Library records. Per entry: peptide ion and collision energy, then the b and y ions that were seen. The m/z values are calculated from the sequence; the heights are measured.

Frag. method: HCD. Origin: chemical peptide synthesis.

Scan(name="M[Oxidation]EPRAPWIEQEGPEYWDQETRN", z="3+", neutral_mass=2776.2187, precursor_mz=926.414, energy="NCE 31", msms=[
    (948.4170,100,"y7"),
    (762.3376,85,"y6"),
    (884.4083,73,"b7"),
    (647.3107,70,"y5"),
    (997.4924,68,"b8"),
    (1111.4803,63,"y8"),
    (1394.5972,62,"y11"),
    (1126.5350,54,"b9"),
    (1337.5757,49,"y10"),
    (390.2096,44,"y3"),
    (669.2914,44,"y10++"),
    (563.7711,31,"b9++"),
    (1383.6361,28,"b11"),
    (519.2521,27,"y4"),
    (601.2762,26,"b5"),
    (1440.6576,26,"b12"),
    (289.1619,21,"y2"),
    (277.0853,20,"b2"),
    (499.2498,19,"b8++"),
    (1254.5936,19,"b10"),
    (442.7078,17,"b7++"),
    (1523.6398,17,"y12"),
    (697.8022,14,"y11++"),
    (530.2391,13,"b4"),
    (627.8004,13,"b10++"),
    (1240.5229,12,"y9"),
    (692.3217,11,"b11++"),
    (133.0608,10,"y1"),
    (1251.0776,8,"y20++"),
    (720.8325,6,"b12++"),
    (1651.6984,5,"y13"),
    (556.2438,4,"y8++"),
    (833.8801,4,"b14++"),
    (349.6682,3,"b6++"),
    (915.4118,3,"b15++"),
    (1666.7529,3,"b14"),
    (301.1418,2,"b5++"),
    (769.3588,2,"b13++"),
    (826.3528,2,"y13++"),
    (374.1380,1,"b3"),
    (474.7121,1,"y7++")
])

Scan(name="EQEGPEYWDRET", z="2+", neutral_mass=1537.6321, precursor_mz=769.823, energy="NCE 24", msms=[
    (706.3155,100,"y5"),
    (1152.4956,70,"y9"),
    (869.3788,61,"y6"),
    (520.2361,52,"y4"),
    (1281.5382,51,"y10"),
    (1095.4741,47,"y8"),
    (258.1085,38,"b2"),
    (548.2407,28,"y8++"),
    (576.7515,20,"y9++"),
    (405.2092,17,"y3"),
    (387.1510,16,"b3"),
    (641.2728,14,"y10++"),
    (120.0655,10,"y1"),
    (444.1725,8,"b4"),
    (998.4214,8,"y7"),
    (670.2679,6,"b6"),
    (705.3021,6,"y11++"),
    (833.3312,6,"b7"),
    (249.1081,4,"y2")
])

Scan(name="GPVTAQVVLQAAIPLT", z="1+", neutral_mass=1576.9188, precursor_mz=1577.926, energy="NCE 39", msms=[
    (254.1499,100,"b3"),
    (355.1976,91,"b4"),
    (653.3617,86,"b7"),
    (426.2347,81,"b5"),
    (554.2933,73,"b6"),
    (155.0815,57,"b2"),
    (752.4301,30,"b8"),
    (865.5142,17,"b9")
])

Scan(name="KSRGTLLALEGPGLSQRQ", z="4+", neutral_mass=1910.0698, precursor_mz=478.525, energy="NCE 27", msms=[
    (518.2681,100,"y4"),
    (563.8326,60,"b11++"),
    (640.8697,48,"b13++"),
    (393.2169,38,"y7++"),
    (470.8005,34,"b9++"),
    (688.3737,33,"y6"),
    (414.2585,25,"b8++"),
    (431.2361,22,"y3"),
    (535.3218,17,"b10++"),
    (631.3522,16,"y5"),
    (421.7276,11,"y8++"),
    (259.6377,10,"y4++"),
    (303.1775,8,"y2"),
    (827.5098,8,"b8"),
    (378.7400,6,"b7++"),
    (316.1797,5,"y5++"),
    (697.4117,4,"b14++"),
    (756.4727,4,"b7"),
    (785.4265,4,"y7"),
    (147.0764,3,"y1"),
    (612.3589,3,"b12++"),
    (842.4479,3,"y8"),
    (940.5938,3,"b9"),
    (357.2170,2,"b10+++"),
    (376.2242,2,"b11+++"),
    (494.2876,2,"b15+++"),
    (643.3886,2,"b6"),
    (322.1979,1,"b6++"),
    (427.5822,1,"b13+++"),
    (1069.6365,1,"b10"),
    (1126.6578,1,"b11")
])

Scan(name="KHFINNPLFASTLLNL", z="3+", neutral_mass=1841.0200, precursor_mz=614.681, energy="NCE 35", msms=[
    (591.8246,100,"b10++"),
    (556.3060,97,"b9++"),
    (246.1448,82,"y2"),
    (426.2298,65,"b7++"),
    (482.7718,63,"b8++"),
    (754.3995,47,"b6"),
    (132.1019,45,"y1"),
    (964.5363,34,"b8"),
    (635.3406,15,"b11++"),
    (685.8644,14,"b12++"),
    (742.4064,13,"b13++"),
    (266.1612,12,"b2"),
    (377.7034,12,"b6++"),
    (413.2296,12,"b3"),
    (526.3137,12,"b4"),
    (1111.6047,11,"b9"),
    (640.3566,10,"b5"),
    (1182.6418,10,"b10"),
    (359.2289,8,"y3"),
    (798.9485,3,"b14++"),
    (851.4523,3,"b7"),
    (1269.6738,2,"b11"),
    (1370.7216,2,"b12")
])

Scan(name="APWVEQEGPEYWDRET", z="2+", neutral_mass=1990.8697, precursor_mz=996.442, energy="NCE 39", msms=[
    (405.2092,100,"y3"),
    (355.1765,85,"b3"),
    (169.0972,84,"b2"),
    (1152.4956,66,"y9"),
    (869.3788,33,"y6"),
    (1538.6394,25,"y12"),
    (1281.5382,22,"y10"),
    (1095.4741,21,"y8"),
    (706.3155,20,"y5"),
    (454.2449,19,"b4"),
    (520.2361,17,"y4"),
    (1409.5968,15,"y11"),
    (1637.7078,15,"y13"),
    (1823.7871,8,"y14"),
    (548.2407,5,"y8++"),
    (583.2875,5,"b5"),
    (998.4214,4,"y7"),
    (705.3021,2,"y11++"),
    (711.3461,2,"b6"),
    (249.1081,1,"y2")
])

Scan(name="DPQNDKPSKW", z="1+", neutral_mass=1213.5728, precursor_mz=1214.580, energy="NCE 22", msms=[
    (1099.5531,100,"y9"),
    (698.3104,16,"b6"),
    (1010.4902,15,"b9"),
    (645.3719,11,"y5"),
    (1002.5003,6,"y8"),
    (570.2155,5,"b5"),
    (760.3988,2,"y6"),
    (455.1885,1,"b4"),
    (874.4418,1,"y7"),
    (882.3952,1,"b8")
])

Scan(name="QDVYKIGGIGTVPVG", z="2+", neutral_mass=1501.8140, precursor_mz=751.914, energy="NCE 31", msms=[
    (272.1605,100,"y3"),
    (1231.6681,11,"b12"),
    (343.1612,9,"b3"),
    (244.0928,7,"b2"),
    (747.4036,5,"b6"),
    (974.5306,4,"b9"),
    (1132.5997,4,"b11"),
    (175.1077,3,"y2"),
    (371.2289,3,"y4"),
    (506.2245,2,"b4"),
    (566.8035,2,"b11++"),
    (634.3195,2,"b5"),
    (804.4250,1,"b7"),
    (1031.5520,1,"b10"),
    (1160.6674,1,"y12")
])

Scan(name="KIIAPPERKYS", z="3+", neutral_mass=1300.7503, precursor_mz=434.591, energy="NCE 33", msms=[
    (438.7323,100,"y7++"),
    (779.4046,27,"y6"),
    (876.4574,18,"y7"),
    (474.2509,13,"y8++"),
    (390.2060,12,"y6++"),
    (947.4945,9,"y8"),
    (426.3075,8,"b4"),
    (106.0499,4,"y1"),
    (242.1863,3,"b2"),
    (530.7929,3,"y9++"),
    (682.3519,3,"y5"),
    (269.1132,2,"y2"),
    (277.1583,2,"y4++"),
    (355.2704,2,"b3"),
    (553.3093,2,"y4"),
    (587.3350,2,"y10++")
])

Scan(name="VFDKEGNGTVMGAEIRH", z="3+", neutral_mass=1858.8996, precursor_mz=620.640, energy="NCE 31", msms=[
    (682.3631,100,"y6"),
    (813.4036,72,"y7"),
    (156.0768,60,"y1"),
    (407.2054,23,"y7++"),
    (425.2619,16,"y3"),
    (948.4421,16,"b9"),
    (247.1441,15,"b2"),
    (554.3045,15,"y4"),
    (625.3416,15,"y5"),
    (807.3887,13,"y15++"),
    (912.4720,13,"y8"),
    (1047.5105,11,"b10"),
    (341.6852,9,"y6++"),
    (676.3301,9,"b6"),
    (880.9229,9,"y16++"),
    (312.1779,6,"y2"),
    (474.7247,6,"b9++"),
    (313.1745,5,"y5++"),
    (362.1711,5,"b3"),
    (790.3730,5,"b7"),
    (619.3086,4,"b5"),
    (749.8752,4,"y14++"),
    (847.3945,4,"b8"),
    (424.2009,2,"b8++"),
    (490.2660,2,"b4")
])